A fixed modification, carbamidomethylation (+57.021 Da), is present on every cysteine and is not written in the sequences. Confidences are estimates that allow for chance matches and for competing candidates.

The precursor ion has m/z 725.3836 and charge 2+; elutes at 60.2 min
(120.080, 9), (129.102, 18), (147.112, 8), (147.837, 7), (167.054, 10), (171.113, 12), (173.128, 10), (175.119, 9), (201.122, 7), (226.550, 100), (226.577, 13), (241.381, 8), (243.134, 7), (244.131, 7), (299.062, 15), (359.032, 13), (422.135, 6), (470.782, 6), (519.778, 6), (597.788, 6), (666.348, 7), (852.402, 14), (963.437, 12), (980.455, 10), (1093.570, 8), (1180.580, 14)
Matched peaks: 147.112 y1; 666.348 y5; 852.402 y7; 980.455 y8; 1093.570 y9; 1180.580 y10; 171.113 b2; 129.102 y1-H2O; 963.437 y8-NH3
Best candidate: LGVSLQADYDLQK
ID confidence: 99%
Modified residues: none; Formula: C64H104N16O22; Matched intensity: 30%; Bonds covered: 7 of 12; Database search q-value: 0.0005; Protein: FAD/NAD-binding domain-containing protein (FOMPIDRAFT_161661, S8FBB3); Measured neutral mass: 1448.753 Da; Residues whose order the peaks leave open: L1-G2, A7-D8, Y9-Q12

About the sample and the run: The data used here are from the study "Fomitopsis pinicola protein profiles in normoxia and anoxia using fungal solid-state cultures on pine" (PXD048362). This one is from Fomitopsis pinicola. Enzymatic digestion was performed using trypsin. Measurements were performed with Orbitrap Exploris 480 as the instrument.